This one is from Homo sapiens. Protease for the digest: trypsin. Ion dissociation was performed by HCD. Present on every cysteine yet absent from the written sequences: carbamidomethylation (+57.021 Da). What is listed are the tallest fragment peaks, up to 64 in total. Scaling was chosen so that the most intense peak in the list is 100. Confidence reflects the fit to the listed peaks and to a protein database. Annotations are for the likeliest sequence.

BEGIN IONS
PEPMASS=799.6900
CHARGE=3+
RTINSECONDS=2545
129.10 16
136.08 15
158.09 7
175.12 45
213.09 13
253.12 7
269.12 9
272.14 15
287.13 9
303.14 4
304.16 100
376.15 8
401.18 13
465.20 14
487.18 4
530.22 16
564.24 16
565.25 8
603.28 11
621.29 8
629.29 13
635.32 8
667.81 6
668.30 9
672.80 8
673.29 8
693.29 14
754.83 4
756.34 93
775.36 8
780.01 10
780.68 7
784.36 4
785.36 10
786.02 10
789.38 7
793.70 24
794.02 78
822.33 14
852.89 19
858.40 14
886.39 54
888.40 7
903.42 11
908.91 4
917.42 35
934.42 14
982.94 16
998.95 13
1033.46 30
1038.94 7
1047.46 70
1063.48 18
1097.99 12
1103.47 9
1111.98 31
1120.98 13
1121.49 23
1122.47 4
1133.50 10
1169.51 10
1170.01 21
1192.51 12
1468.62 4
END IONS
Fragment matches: y1 at 175.12, y2 at 304.16, y4 at 564.24, y5 at 693.29, y6 at 822.33, y8 at 1063.48, y9 at 1192.51, y11^2+ at 756.34, y14^2+ at 934.42, y15^2+ at 998.95, y17^2+ at 1120.98, b2 at 272.14, b3 at 401.18, b4 at 530.22, b5 at 629.29, b7 at 886.39, b9^2+ at 603.28, b13^2+ at 852.89, b14^2+ at 917.42, b15^2+ at 982.94, b16^2+ at 1047.46, b17^2+ at 1111.98, y1-17 at 158.09, y2-17 at 287.13, b14-17^2+ at 908.91, b16-17^2+ at 1038.94, b17-17^2+ at 1103.47, a7 at 858.40, precursor-18^3+ at 793.70, precursor-17^3+ at 794.02, immonium Y at 136.08, y17^2+ isotope at 1121.49
Sequence: RDEEVQQ(deam)YREQLEEMEER
Chance of being right: 0.80
Other candidates: RDEEVQ(deam)QYREQLEEMEER (prob. 0.20)
The site of the modification is ambiguous.
Species: Homo sapiens